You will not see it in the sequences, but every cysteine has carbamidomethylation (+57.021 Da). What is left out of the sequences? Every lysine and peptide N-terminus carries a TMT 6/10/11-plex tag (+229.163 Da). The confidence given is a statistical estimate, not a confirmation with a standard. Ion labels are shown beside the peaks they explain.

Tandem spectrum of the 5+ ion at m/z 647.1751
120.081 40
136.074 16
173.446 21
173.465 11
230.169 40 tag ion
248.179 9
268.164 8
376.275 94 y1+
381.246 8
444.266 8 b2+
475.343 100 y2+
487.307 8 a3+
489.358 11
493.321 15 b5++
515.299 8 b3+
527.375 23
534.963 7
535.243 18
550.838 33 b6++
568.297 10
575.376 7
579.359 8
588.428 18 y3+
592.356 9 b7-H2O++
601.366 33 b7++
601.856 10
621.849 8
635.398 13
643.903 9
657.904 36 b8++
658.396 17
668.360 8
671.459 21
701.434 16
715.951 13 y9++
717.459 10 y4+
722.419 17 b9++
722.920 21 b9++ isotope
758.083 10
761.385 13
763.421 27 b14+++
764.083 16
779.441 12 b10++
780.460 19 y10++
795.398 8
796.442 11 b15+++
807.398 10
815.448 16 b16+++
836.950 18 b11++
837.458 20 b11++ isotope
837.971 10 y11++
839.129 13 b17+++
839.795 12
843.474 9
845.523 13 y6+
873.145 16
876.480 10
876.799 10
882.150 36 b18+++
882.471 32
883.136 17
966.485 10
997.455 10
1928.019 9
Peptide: VDAIKDTLENDEEKVGAEIVK
Confidence: high, 99%
Modified residues: only the fixed ones | Molecular formula: C131[13C]16H247N29[15N]4O46 | Monoisotopic mass: 3230.8421 Da | Bond coverage: 17 of 20 | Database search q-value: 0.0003 | Neutral mass: 3230.839 Da

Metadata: The material is from Arabidopsis thaliana. Sample conditions: material: seedling. The enzyme used for digestion was trypsin. Fragmentation was carried out by HCD, with Q Exactive as the instrument.